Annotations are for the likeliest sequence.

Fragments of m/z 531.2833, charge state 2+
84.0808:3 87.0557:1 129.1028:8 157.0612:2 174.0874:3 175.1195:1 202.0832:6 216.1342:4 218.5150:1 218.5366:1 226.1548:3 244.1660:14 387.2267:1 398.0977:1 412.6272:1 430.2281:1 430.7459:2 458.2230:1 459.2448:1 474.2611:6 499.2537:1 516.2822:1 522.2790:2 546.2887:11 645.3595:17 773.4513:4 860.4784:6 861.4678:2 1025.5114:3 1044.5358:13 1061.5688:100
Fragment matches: 244.1660 = y2, 546.2887 = y5, 645.3595 = y6, 773.4513 = y7, 387.2267 = y7++, 860.4784 = y8, 430.7459 = y8++, 474.2611 = y9++, 202.0832 = b2, 516.2822 = b5, 458.2230 = b9++, 129.1028 = y1-H2O, 226.1548 = y2-H2O, 499.2537 = b5-NH3, 87.0557 = a1, 174.0874 = a2, 522.2790 = precursor-H2O++, 84.0808 = immonium K-NH3
Best candidate: NSSKVSSQPK, 99%
Modified residues: none
Monoisotopic mass: 1060.5513 Da
Precursor mass error: +0.7 ppm
Bond coverage: 7 of 9
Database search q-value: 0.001
Protein: Zinc finger protein AEBP2 (AEBP2, Q6ZN18)
Location: 357-366
Protein's organism: Homo sapiens
Observed mass: 1060.552 Da
Stretches of unproven order: S6-Q8

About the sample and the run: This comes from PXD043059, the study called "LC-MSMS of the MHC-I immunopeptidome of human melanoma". Sample from Homo sapiens. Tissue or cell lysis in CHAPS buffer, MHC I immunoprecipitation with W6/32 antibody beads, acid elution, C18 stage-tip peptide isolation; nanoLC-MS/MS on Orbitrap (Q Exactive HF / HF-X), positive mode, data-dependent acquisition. The sample: extract: MHC class I immunoprecipitated peptides. The peptides were not produced by a protease digestion step.